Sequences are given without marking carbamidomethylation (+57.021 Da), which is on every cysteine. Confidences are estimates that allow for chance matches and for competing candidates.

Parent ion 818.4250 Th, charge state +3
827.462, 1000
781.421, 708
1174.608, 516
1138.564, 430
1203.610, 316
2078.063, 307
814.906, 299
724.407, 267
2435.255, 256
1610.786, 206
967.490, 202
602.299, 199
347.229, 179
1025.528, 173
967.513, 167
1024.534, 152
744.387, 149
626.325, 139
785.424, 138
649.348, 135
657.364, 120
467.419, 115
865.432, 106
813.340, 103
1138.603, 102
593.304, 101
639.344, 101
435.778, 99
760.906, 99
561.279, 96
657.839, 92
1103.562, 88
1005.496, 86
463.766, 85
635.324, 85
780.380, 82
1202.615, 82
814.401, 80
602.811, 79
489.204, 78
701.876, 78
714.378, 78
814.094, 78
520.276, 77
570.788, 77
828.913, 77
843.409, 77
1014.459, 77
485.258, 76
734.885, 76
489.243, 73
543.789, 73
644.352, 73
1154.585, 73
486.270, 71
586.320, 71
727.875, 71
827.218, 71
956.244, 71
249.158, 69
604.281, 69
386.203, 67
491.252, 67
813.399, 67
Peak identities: 347.229 [y3 +VTK], 724.407 [y6 +FMV], 781.421 [y7 +G], 967.513 [y8 +W], 1024.534 [y9 +G], 1138.564 [y10 +N], 626.325 [y11^2 +I], 386.203 [b4], 586.320 [b6 +VT], 657.364 [b7 +A], 714.378 [b8 +G], 827.462 [b9 +L], 520.276 [b11^2 +PD], 1202.615 [b12 +Y], 865.432 [b17^2], 1103.562 [b21^2], 561.279 [y10-NH3^2], 1025.528 [y19-H2O^2], 1154.585 [y22-NH3^2], 639.344 [b7-H2O], 593.304 [b12-NH3^2], 649.348 [b13-H2O^2], 734.885 [b15-H2O^2], 1174.608 [a12]
Match: KEAGVTAGLPDYINGWGFMVVTK
Certainty: firm
Alternative assignments: none
Molecular formula: C113H173N27O32S | Calculated monoisotopic mass: 2452.2461 Da | Error: +2.9 ppm | Backbone bonds with an ion: 14 of 22 | Protein match: Starch-binding associating with outer membrane (SAMN05444388_101373, A0A1M5GES7) | Neutral mass: 2452.253 Da | Stretches of unproven order: K1-G4, V5-T6, P10-D11, F18-V20, T22-K23

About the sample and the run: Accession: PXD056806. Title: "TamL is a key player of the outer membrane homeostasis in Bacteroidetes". The sample originates from Flavobacterium johnsoniae. The study asks what the TamA-like lipoprotein TamL does in the Bacteroidota Flavobacterium johnsoniae, using an IPTG-controlled TamL depletion strain. Cells were grown with IPTG (TamL expressed) or without it (TamL depleted), and outer membrane fractions and outer membrane vesicles were compared by label-free proteomics, with lipidomics and pull-downs as further analyses. Sample details: medium: CYE medium. The peptides result from digestion with trypsin. Measured on timsTOF Pro.